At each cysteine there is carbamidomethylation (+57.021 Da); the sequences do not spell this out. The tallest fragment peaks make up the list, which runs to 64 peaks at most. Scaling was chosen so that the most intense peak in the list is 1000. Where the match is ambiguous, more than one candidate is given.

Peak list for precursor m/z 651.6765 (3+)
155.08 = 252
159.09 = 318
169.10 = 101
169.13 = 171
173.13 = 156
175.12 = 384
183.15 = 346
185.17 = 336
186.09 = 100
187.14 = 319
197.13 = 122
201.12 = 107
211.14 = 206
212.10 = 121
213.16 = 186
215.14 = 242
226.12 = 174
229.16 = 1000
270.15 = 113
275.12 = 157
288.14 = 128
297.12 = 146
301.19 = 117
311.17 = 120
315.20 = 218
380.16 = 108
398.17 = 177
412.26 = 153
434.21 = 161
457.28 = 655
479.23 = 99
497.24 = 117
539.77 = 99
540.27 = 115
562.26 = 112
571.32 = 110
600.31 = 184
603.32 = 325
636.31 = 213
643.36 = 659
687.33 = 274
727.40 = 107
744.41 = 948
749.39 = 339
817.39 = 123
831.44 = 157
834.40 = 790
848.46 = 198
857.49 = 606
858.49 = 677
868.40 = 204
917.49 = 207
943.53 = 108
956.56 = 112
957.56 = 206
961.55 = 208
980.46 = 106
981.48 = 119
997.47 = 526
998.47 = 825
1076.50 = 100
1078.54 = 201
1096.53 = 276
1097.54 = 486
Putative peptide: unidentified

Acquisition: Organism: Chlamydomonas reinhardtii. The sample was digested using trypsin. Instrument: Orbitrap Exploris 480.